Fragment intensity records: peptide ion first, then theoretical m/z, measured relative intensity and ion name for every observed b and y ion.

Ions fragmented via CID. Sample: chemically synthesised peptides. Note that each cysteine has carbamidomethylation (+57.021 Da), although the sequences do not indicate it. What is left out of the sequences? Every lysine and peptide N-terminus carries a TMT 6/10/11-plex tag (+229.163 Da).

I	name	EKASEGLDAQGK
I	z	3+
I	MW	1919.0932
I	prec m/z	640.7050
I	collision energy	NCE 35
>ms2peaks
632.393,100% [y4]
530.806,95% [b6²⁺]
433.297,85% [y2]
680.380,84% [b9²⁺]
744.409,84% [b10²⁺]
587.348,76% [b7²⁺]
644.861,68% [b8²⁺]
502.295,64% [b5²⁺]
747.420,49% [y5]
561.356,45% [y3]
437.774,29% [b4²⁺]
602.822,29% [y10²⁺]
917.525,29% [y7]
874.540,28% [b4]
781.451,24% [y11²⁺]
376.276,17% [y1]
359.213,12% [b1]
394.258,12% [b3²⁺]
772.920,12% [b11²⁺]
1133.600,12% [y9]
358.739,11% [b2²⁺]
1288.715,9% [b8]
567.304,7% [y9²⁺]
860.504,7% [y6]
1003.582,7% [b5]
1060.604,7% [b6]
716.471,5% [b2]
787.508,4% [b3]
1046.568,4% [y8]
1204.637,4% [y10]
1173.688,3% [b7]
1359.752,3% [b9]
459.266,1% [y7²⁺]
523.788,1% [y8²⁺]
1487.811,1% [b10]

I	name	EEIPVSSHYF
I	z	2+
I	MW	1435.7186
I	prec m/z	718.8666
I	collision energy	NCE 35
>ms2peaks
636.327,100% [b9²⁺]
554.795,60% [b8²⁺]
971.525,30% [b7]
601.339,28% [b3]
797.461,15% [b5]
884.493,12% [b6]
836.394,9% [y7]
466.208,7% [y3]
488.255,7% [b2]
640.273,6% [y5]
1108.584,6% [b8]
553.241,4% [y4]
329.150,3% [y2]
698.392,3% [b4]
475.243,2% [y8²⁺]
539.764,2% [y9²⁺]
949.478,2% [y8]
359.213,1% [b1]

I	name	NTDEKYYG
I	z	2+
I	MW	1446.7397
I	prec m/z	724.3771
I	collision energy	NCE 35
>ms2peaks
560.288,100% [b3]
888.466,92% [y5]
605.329,60% [b6²⁺]
686.861,49% [b7²⁺]
523.798,33% [b5²⁺]
759.424,25% [y4]
689.330,20% [b4]
1104.541,16% [y7]
1003.493,12% [y6]
344.213,10% [b1]
445.261,7% [b2]
552.774,2% [y7²⁺]
444.737,1% [y5²⁺]
502.250,1% [y6²⁺]
1046.588,1% [b5]

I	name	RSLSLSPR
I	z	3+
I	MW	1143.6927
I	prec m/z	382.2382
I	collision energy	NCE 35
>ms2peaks
437.271,100% [b6²⁺]
359.204,73% [y3]
472.288,56% [y4]
559.320,46% [y5]
393.755,33% [b5²⁺]
193.639,30% [b1²⁺]
272.172,30% [y2]
237.155,28% [b2²⁺]
175.119,23% [y1]
337.213,23% [b4²⁺]
473.303,18% [b2]
485.798,18% [b7²⁺]
672.404,17% [y6]
280.164,10% [y5²⁺]
673.419,9% [b4]
293.697,8% [b3²⁺]
759.436,6% [y7]
180.106,4% [y3²⁺]
236.648,4% [y4²⁺]
386.271,2% [b1]
786.503,2% [b5]
873.536,2% [b6]
136.589,1% [y2²⁺]
586.387,1% [b3]

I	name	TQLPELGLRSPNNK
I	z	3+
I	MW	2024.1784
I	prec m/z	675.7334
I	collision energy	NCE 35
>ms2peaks
614.372,100% [y9²⁺]
798.456,33% [b5]
619.377,23% [b9²⁺]
572.361,21% [b3]
727.420,20% [y11²⁺]
701.414,18% [y4]
788.446,18% [y5]
847.991,15% [y13²⁺]
459.276,14% [b2]
662.893,12% [b10²⁺]
783.962,11% [y12²⁺]
825.462,7% [b13²⁺]
376.276,6% [y1]
911.540,5% [b6]
968.561,5% [b7]
331.218,4% [b1]
490.319,4% [y2]
351.211,3% [y4²⁺]
557.830,3% [y8²⁺]
604.362,3% [y3]
1081.646,3% [b8]
394.727,2% [y5²⁺]
529.319,2% [y7²⁺]
768.441,2% [b12²⁺]
1453.832,2% [y11]

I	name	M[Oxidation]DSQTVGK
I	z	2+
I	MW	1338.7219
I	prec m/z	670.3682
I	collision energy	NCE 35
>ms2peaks
848.504,100% [y6]
433.297,42% [y2]
492.233,38% [b2]
633.413,26% [y4]
963.531,23% [y7]
532.366,22% [y3]
376.276,18% [y1]
907.439,15% [b6]
579.265,14% [b3]
377.206,11% [b1]
808.371,11% [b5]
707.323,9% [b4]
964.461,9% [b7]
761.472,7% [y5]
381.240,3% [y5²⁺]
424.756,2% [y6²⁺]